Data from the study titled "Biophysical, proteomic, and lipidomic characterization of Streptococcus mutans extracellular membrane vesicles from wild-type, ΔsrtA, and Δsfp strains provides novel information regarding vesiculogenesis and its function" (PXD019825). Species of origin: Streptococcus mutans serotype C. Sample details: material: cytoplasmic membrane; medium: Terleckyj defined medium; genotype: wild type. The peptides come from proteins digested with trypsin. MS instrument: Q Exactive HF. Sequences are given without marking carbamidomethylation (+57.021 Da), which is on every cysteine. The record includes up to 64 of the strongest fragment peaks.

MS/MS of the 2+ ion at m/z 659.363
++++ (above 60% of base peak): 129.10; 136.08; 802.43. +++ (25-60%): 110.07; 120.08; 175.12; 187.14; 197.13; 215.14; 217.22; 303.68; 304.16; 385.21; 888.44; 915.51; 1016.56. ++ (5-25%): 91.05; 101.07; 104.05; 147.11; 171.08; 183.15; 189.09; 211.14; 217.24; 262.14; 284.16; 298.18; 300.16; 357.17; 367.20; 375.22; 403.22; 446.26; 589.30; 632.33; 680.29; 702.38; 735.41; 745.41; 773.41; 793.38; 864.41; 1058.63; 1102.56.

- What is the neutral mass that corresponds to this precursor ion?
  In daltons, 1316.711, from (m/z − 1.00728) × 2.

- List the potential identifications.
  STITIGLADALN[Deamidated]K
Confidence: 0.99

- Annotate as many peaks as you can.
  y1-H2O at 129.10, y1 at 147.11, b2-H2O at 171.08, b2 at 189.09, y2 at 262.14, b3-H2O at 284.16, internal LAD at 300.16, internal GLAD at 357.17, y3 at 375.22, b4-H2O at 385.21, b4 at 403.22, y4 at 446.26, y6 at 632.33, y7 at 745.41, y8 at 802.43, y9 at 915.51, y10 at 1016.56

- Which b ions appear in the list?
  b2 and b4.

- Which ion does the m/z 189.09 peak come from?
  m/z 189.09 is b2: the first 2 residues (ST), charge 1+.